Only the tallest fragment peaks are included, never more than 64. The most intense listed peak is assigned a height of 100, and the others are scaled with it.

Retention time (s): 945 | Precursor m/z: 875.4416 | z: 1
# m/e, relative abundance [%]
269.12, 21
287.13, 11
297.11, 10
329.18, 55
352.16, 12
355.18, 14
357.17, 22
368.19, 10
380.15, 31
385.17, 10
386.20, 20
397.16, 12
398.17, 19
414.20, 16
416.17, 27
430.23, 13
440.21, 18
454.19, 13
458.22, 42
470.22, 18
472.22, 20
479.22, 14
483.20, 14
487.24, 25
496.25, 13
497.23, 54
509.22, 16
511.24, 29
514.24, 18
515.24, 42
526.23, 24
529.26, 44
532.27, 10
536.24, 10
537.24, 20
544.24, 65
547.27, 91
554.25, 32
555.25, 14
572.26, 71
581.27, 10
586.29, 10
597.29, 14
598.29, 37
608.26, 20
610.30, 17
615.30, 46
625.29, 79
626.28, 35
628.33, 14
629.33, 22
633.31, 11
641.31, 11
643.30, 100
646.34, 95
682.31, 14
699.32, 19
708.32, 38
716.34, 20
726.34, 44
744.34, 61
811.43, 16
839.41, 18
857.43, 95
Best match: TQVEGGATL
Confidence in the match: 0.99
Formula: C36H62N10O15 | Bonds covered: 7 of 8 | Organism: Homo sapiens | Measured neutral mass: 874.434 Da | Residues the ladder does not order: T1-Q2
Peaks accounted for:
- 287.13: internal GGAT
- 329.18: b3
- 357.17: internal QVE
- 414.20: internal QVEG
- 430.23: a4
- 440.21: b4-18
- 458.22: b4
- 487.24: a5
- 497.23: b5-18
- 515.24: b5
- 529.26: y6-18
- 547.27: y6
- 554.25: b6-18
- 555.25: b6-18+i
- 572.26: b6
- 615.30: a7
- 625.29: b7-18
- 626.28: b7-17
- 628.33: y7-18
- 643.30: b7
- 646.34: y7
- 716.34: a8
- 726.34: b8-18
- 744.34: b8
- 857.43: parent-18

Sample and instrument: Species of origin: Homo sapiens. Undigested sample; no protease applied. Data acquired on Bruker Daltonics timsTOF series.